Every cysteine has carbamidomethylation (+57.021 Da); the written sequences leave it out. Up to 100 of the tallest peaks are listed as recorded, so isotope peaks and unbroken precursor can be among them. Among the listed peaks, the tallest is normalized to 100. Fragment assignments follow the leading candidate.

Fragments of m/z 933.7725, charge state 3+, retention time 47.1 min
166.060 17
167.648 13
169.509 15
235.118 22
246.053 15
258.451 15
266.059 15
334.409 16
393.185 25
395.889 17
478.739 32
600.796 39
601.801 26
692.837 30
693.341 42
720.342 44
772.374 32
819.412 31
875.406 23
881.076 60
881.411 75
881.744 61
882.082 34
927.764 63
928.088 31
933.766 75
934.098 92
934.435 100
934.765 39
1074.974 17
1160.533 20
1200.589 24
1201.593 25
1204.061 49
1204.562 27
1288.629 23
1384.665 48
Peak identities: 720.34 = y_7+ | 819.41 = y_8+ | 478.74 = y_9++ | 1200.59 = y_11+ | 600.80 = y_11++ | 1384.67 = y_13+ | 692.84 = y_13++ | 1160.53 = y_21++ | 1204.06 = y_22++ | 881.08 = y_24+++ | 393.19 = b_4+ | 927.76 = precursor-H2O+++ | 933.77 = precursor+++ | 235.12 = int(PH) | 693.34 = y_13++ M+1 | 881.41 = y_24+++ M+1 | 881.74 = y_24+++ M+2 | 882.08 = y_24+++ M+3 | 934.10 = precursor+++ M+1 | 934.44 = precursor+++ M+2 | 934.77 = precursor+++ M+3 | 1201.59 = y_11+ M+1 | 1204.56 = y_22++ M+1
Proposed peptide: ASPHSLCEFIDASPSPFHVCATAAAR
Assignment confidence: good
Formula: C121H183N35O38S2 | Explained intensity: 79% | Bonds covered: 8 of 25 | Species: Mycolicibacterium smegmatis | Precursor neutral mass: 2798.296 Da | Cleavage: one end was not made by the enzyme | Order taken from the database: A1-S2, P3-H4, L6-S13, P14-S15, P16-F17, C20-R26

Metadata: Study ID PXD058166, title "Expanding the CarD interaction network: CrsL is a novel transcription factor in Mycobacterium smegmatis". Species of origin: Mycolicibacterium smegmatis. Sample conditions: material: cells; genotype: ApeB-FLAG; treatment: anhydrotetracycline induction; dose: 10 ng/mL anhydrotetracycline; time: exponential phase (6 h); medium: Middlebrook 7H9 with 0.2% glycerol and 0.05% Tween 80; extract: anti-FLAG immunoprecipitation eluate. The protease here was trypsin. Recorded with HCD fragmentation (instrument: Orbitrap Fusion Lumos).